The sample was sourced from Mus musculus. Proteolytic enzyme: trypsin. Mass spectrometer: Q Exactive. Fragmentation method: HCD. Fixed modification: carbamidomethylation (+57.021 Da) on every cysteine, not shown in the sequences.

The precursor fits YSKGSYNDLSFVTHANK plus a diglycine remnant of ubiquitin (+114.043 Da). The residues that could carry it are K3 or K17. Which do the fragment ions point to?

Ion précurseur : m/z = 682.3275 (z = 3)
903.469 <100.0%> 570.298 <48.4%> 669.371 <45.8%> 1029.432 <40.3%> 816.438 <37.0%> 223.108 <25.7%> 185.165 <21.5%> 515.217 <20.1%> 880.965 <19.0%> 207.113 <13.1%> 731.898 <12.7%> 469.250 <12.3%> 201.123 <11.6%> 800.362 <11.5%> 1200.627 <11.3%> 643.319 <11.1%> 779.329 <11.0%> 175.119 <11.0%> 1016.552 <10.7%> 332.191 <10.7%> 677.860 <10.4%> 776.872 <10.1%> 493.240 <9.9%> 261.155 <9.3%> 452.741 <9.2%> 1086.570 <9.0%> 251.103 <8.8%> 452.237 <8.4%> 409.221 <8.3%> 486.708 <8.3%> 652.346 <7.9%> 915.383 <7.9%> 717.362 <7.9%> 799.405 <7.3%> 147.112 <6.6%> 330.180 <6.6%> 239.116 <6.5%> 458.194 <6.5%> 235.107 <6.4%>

Localized to K3: YSK[GG]GSYNDLSFVTHANK. K3, not K17, is consistent with y(5) at 570.298, y(6) at 669.371 and y(8) at 903.469.

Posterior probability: 99%
Fragment annotation: 903.47 [y(8)]; 570.30 [y(5)]; 669.37 [y(6)]; 1029.43 [b(8)]; 816.44 [y(7)]; 223.11 [a(2)]; 515.22 [b(8)^2]; 207.11 [int. SF-CO]; 469.25 [y(4)]; 201.12 [int. LS]; 800.36 [b(6)]; 1016.55 [y(9)]; 332.19 [y(3)]; 776.87 [y(14)^2]; 493.24 [b(3)]; 261.16 [y(2)]; 452.74 [y(8)^2 13C]; 251.10 [b(2)]; 452.24 [y(8)^2]; 409.22 [int. VTHA]; 652.35 [y(6)-NH3]; 799.41 [y(7)-NH3]; 147.11 [y(1)]; 235.11 [int. SF]